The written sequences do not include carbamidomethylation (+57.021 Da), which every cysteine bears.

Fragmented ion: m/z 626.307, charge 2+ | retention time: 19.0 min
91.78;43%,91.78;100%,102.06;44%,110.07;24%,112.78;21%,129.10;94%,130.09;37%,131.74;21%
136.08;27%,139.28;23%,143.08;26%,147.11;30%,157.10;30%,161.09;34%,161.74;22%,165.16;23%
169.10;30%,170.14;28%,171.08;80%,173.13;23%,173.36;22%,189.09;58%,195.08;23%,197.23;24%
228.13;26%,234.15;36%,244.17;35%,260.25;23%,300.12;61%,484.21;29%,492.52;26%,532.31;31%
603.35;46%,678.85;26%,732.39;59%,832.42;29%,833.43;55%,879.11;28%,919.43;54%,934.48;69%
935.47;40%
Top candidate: TSETTEAAQVSK
Assignment confidence: 99%
Molecular formula: C50H86N14O23
Theoretical neutral mass: 1250.5990 Da
Bond coverage: 8 of 11
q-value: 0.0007
Species: Mus musculus
Neutral mass: 1250.599 Da
Order not shown by the fragments: T1-S2, A8-V10
Peak identities:
102.06	imm. E
129.10	y(1)-H2O
130.09	y(1)-NH3
147.11	y(1)
161.09	a(2)
171.08	b(2)-H2O
189.09	b(2)
234.15	y(2)
300.12	b(3)-H2O
532.31	y(5)
603.35	y(6)
732.39	y(7)
833.43	y(8)
934.48	y(9)

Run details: The sample comes from Mus musculus. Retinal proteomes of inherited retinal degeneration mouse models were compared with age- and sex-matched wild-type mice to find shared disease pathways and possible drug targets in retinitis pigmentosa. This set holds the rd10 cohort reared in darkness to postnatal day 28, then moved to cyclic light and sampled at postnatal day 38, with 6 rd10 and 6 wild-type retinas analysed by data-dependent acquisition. Experimental condition: material: retina; genotype: Pde6b rd10 homozygous; health: retinitis pigmentosa model; time: postnatal day 38; setting: dark rearing to postnatal day 28, then cyclic light rearing for 9 days; sex: male. The enzyme used for digestion was trypsin. Spectra were acquired by HCD fragmentation; the instrument was Q Exactive.